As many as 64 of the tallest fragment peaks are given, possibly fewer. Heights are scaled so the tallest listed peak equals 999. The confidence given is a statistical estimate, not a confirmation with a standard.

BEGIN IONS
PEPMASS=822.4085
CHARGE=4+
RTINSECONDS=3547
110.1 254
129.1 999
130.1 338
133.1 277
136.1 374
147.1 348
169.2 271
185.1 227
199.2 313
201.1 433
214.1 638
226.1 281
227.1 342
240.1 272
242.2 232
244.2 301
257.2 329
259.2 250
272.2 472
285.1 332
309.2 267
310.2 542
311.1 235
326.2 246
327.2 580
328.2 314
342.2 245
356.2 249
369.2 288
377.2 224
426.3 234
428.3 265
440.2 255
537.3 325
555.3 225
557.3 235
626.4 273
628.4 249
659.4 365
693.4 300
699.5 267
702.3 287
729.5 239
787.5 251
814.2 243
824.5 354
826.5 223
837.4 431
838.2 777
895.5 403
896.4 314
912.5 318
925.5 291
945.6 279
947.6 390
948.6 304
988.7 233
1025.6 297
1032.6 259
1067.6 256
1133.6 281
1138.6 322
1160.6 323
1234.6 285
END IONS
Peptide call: GGVAAEALKDPEVC[+57.0215]TDPTQLTTHAMGVNIYK
ID confidence: secure, 99%
Lower-ranked matches: none close
Calculated monoisotopic mass: 3285.6010 Da
Precursor error: +1.2 ppm
Intensity explained: 38%
Backbone bonds with an ion: 17 of 30
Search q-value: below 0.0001
From protein: Large ribosomal subunit protein mL54 (Mrpl54, Q9CPW3)
Position in protein: 46-76
Measured neutral mass: 3285.605 Da
Residues the ladder does not order: G1-V3, E6-D10, P11-E12, T15-D16, P17-L20, G26-V27, N28-I29
Fragment ions:
129.1 y(1)-18
214.1 b(3)
310.2 y(2)
837.4 y(15)(2+)
895.5 y(8)
136.1 imm. Y
824.5 y(7)
147.1 y(1)
285.1 b(4)
537.3 y(4)
1138.6 b(12)
912.5 b(10)
693.4 y(6)
1025.6 y(18)(2+)
1234.6 y(11)
1133.6 y(10)
945.6 y(17)(2+)
699.5 b(14)(2+)
1032.6 y(9)
110.1 imm. H
356.2 b(5)

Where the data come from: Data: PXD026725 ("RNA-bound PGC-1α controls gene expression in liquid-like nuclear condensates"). Taxon: Mus musculus. Cleaved with trypsin. Low-resolution MS/MS; allow 0.5 m/z on fragment masses.